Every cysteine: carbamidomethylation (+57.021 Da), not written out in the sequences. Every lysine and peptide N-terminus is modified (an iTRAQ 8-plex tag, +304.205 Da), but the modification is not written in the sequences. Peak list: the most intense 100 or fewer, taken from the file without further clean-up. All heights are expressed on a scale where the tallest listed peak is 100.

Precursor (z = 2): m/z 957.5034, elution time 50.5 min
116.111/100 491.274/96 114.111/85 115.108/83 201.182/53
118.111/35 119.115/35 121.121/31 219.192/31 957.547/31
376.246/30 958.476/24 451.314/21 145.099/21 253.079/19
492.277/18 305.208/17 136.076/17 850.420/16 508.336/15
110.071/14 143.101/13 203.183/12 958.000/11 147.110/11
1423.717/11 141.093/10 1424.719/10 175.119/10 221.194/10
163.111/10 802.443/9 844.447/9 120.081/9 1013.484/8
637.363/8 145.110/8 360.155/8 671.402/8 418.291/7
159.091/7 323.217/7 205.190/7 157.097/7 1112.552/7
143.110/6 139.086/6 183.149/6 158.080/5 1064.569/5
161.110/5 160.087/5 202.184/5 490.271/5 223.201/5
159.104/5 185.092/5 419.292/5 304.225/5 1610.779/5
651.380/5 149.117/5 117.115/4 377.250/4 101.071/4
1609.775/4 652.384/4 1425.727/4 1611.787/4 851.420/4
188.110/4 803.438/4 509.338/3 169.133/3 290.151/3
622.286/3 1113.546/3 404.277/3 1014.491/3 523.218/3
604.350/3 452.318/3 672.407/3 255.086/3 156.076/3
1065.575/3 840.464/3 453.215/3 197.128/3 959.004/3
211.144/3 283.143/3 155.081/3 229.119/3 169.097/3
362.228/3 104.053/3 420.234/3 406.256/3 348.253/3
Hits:
  ADPFDYVMYGK, 99%
Chemical formula: C75[13C]14H132N18[15N]2O24S
Matched intensity: 58%
Backbone bonds with an ion: 8 of 10
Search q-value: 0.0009
Species: Penaeus vannamei
Neutral mass: 1912.992 Da
Residues the ladder does not order: P3-D5
Peak identities: y1 at 451.314, y2 at 508.336, y3 at 671.402, y4 at 802.443, y6 at 1064.569, y9 at 1423.717, b1 at 376.246, b2 at 491.274, b5 at 850.420, b6 at 1013.484, b7 at 1112.552, a1 at 348.253, DPF internal at 360.155, PFDY internal at 523.218, PFDYV internal at 622.286, imm M at 104.053, imm Y at 136.076, whole tag at 305.208, reporter ion at 114.111, reporter ion at 115.108, reporter ion at 116.111, reporter ion at 117.115, reporter ion at 118.111, reporter ion at 119.115, reporter ion at 121.121, b1 iso1 at 377.250, y1 iso1 at 452.318, b2 iso1 at 492.277, y2 iso1 at 509.338, y3 iso1 at 672.407, b5 iso1 at 851.420, b6 iso1 at 1014.491, y6 iso1 at 1065.575, b7 iso1 at 1113.546, y9 iso1 at 1424.719, y9 iso2 at 1425.727

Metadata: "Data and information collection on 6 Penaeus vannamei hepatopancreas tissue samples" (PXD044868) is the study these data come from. The specimen is from Penaeus vannamei. Sample details: material: hepatopancreas; treatment: white spot syndrome virus infection; time: 12 h post infection. The sample was digested using trypsin. Spectra were acquired on Q Exactive HF.